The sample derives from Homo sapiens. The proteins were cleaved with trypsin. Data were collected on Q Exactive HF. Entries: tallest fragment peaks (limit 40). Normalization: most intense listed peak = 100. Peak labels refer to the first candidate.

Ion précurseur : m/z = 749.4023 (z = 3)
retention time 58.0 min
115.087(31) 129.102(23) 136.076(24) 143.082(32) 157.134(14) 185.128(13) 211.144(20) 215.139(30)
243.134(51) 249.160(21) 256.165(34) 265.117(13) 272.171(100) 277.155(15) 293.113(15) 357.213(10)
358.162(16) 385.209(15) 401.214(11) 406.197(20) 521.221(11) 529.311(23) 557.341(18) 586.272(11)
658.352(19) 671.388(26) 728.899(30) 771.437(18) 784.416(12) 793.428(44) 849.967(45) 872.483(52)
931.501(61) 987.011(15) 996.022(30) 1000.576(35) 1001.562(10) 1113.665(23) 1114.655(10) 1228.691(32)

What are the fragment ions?
115.09	a2
136.08	immonium Y
143.08	b2
157.13	int. AL-CO
185.13	int. AL
215.14	int. TL
243.13	int. LE
249.16	int. YL-CO
256.17	b3
265.12	int. EY-CO
272.17	y2
277.16	int. YL
293.11	int. EY
357.21	a4
358.16	int. LED
385.21	b4
401.21	y3
406.20	int. LEY
521.22	int. YLED
529.31	y4
557.34	y9^2+
658.35	y5
671.39	y11^2+
728.90	y12^2+
771.44	y6
784.42	y13-H2O^2+
793.43	y13^2+
849.97	y14^2+
872.48	y7
931.50	y15^2+
987.01	y16-H2O^2+
996.02	y16^2+
1000.58	y8
1113.67	y9
1228.69	y10

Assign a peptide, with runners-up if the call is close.
AALEYLEDIDLKTLEKEPR (prob. 0.99)

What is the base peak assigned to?
m/z 272.171 is identified as y2, representing the last 2 residues (PR), charge 1+.

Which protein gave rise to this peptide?
Peroxiredoxin-like 2A (PRXL2A, Q9BRX8), residues 44 to 62.

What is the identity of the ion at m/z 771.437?
The peak at m/z 771.437 is the ion y6, which here means the last 6 residues (LEKEPR), charge 1+.

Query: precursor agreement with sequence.
Compared with the calculated m/z (749.4020), the error amounts to +0.4 ppm.